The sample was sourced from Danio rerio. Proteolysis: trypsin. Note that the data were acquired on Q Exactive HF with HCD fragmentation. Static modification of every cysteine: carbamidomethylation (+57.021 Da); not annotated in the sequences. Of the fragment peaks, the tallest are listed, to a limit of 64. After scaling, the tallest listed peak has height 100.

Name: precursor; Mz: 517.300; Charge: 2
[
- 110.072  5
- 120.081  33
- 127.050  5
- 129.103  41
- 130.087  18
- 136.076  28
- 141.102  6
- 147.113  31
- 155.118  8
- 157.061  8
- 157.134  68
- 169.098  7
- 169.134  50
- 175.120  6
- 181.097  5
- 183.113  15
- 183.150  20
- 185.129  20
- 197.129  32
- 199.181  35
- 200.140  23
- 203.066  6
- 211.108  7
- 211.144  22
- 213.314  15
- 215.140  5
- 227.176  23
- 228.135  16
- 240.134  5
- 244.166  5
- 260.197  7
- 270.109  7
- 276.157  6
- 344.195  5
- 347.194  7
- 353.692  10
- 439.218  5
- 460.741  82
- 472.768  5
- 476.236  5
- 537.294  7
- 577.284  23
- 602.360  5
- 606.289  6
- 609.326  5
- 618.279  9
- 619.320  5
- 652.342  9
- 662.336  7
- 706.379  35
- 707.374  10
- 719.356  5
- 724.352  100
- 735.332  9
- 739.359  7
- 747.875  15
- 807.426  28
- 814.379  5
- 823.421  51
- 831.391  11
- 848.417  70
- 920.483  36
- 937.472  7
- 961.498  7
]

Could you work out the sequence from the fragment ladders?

For the precursor at m/z 517.300 in charge state 2+, the neutral mass is 1032.585 Da.

y ions, from the C-terminus, starting at water plus a proton (19.018):
y1 147.113: +128.095 = K
y2 276.157: +129.044 = E
y3 439.218: +163.061 = Y
y5 609.326: +170.108 = tentatively A + V, or G + L/I, order unknown
y6 706.379: +97.053 = P
y7 807.426: +101.047 = T
What is left from the last y ion to MH+: 226.17 = maybe L/I + L/I

Result: (226.17 Da)TP(170.108 Da)YEK, incomplete where a mass is shown.

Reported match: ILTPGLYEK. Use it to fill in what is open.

- IL: calculated 226.168, observed 226.17
- GL: calculated 170.106, observed 170.108
Total: 1032.586 Da calculated, 1032.585 Da from the precursor.

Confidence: 99%
Marked peaks: y1-H2O 129.103, y6 706.379, a2 199.181, y1 147.113, imm. Y 136.076, y7 807.426, b2 227.176, y1-NH3 130.087, y6²⁺ 353.692, y2 276.157, y3 439.218, y5 609.326
Apparently also in the isolation window: LPVFTEAEK (2+, m/z 517.28): b2 211.144, y3 347.194, y4 476.236, y5 577.284, y6 724.352, y7 823.421